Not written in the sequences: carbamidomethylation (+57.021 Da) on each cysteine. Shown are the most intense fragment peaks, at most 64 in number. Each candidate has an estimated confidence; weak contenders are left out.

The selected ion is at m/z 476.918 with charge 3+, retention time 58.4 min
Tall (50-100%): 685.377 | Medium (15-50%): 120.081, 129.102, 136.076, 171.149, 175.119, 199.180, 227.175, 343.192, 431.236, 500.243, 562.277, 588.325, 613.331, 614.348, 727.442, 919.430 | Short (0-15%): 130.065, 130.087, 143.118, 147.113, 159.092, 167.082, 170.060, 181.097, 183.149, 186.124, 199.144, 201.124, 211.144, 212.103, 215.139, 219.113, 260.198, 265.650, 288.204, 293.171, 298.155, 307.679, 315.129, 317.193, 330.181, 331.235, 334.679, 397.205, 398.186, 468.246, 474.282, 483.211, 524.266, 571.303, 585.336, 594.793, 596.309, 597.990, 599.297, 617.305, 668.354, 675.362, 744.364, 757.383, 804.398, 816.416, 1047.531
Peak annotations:
175.12,y1
288.20,y2
474.28,y3
588.33,y4
685.38,y5
343.19,y5++
816.42,y6
186.12,b2
500.24,b5
613.33,b6
744.36,b7
571.30,y4-NH3
668.35,y5-NH3
334.68,y5-NH3++
596.31,b6-NH3
585.34,a6
212.10,int. PN
315.13,int. ENA
159.09,immonium W
ID: GKENALMPNWLR (98%)
PTMs: none | Molecular formula: C63H101N19O17S | Explained intensity: 42% | Protein: Fumarylacetoacetase (fah, A0A8C4GL82) | Location: 143-154 | Taxon: Dicentrarchus labrax | Observed mass: 1427.732 Da | Residues the ladder does not order: G1-K2, E3-A5

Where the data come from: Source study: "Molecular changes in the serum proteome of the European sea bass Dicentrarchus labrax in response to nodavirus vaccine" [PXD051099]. The sample comes from Dicentrarchus labrax. The sample: material: blood serum. Digest: trypsin. Source instrument: Orbitrap Exploris 480.